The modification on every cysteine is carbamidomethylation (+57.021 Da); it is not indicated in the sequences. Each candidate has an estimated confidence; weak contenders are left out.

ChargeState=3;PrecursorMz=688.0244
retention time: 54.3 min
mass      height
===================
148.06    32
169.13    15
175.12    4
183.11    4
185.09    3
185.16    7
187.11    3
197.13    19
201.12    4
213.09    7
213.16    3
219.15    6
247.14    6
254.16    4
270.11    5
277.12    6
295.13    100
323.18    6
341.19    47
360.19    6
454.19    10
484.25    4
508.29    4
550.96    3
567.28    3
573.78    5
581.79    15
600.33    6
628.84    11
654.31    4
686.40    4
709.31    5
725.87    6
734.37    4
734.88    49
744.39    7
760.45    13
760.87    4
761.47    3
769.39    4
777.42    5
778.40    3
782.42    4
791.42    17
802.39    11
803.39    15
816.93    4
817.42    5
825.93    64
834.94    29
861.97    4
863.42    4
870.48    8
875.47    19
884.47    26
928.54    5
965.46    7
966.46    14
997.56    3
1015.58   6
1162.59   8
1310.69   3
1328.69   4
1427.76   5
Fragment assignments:
148.06	y1
295.13	y2
863.42	y8
185.09	b2
341.19	b3
760.45	b7
928.54	b9
1015.58	b10
508.29	b10^2
600.33	b12^2
628.84	b13^2
734.88	b15^2
791.42	b16^2
834.94	b17^2
884.47	b18^2
277.12	y2-18
323.18	b3-18
997.56	b10-18
725.87	b15-18^2
782.42	b16-18^2
825.93	b17-18^2
875.47	b18-18^2
183.11	internal IS-18
187.11	internal SV
201.12	internal IS
213.09	internal PD
219.15	internal VF-28
247.14	internal VF
254.16	internal PR
270.11	internal GPD
454.19	internal PSGPD
567.28	internal PSGPDI
Candidate: SPRPPPKPASPSGPDISVFE
ID confidence: 99%
Alternatives: -
Molecular formula: C93H144N24O29
Calculated monoisotopic mass: 2061.0531 Da
Precursor error: -0.8 ppm
Backbone bonds with an ion: 12 of 19
Species: Myxococcus xanthus
Order taken from the database: S1-P2, P4-K7, P8-A9, P11-S12, P14-D15

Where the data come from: Sample organism: Myxococcus xanthus DK 1622. Cells lysed in 2% SLS at 95 °C, reduced (TCEP), alkylated (iodoacetamide), acetone precipitated, trypsin digested, C18 desalted; nanoLC C18 120 min gradient on Q Exactive Plus, data-dependent MS/MS, label-free quantification (iBAQ). Experimental condition: strain: DK1622 derivative. The digestion used trypsin.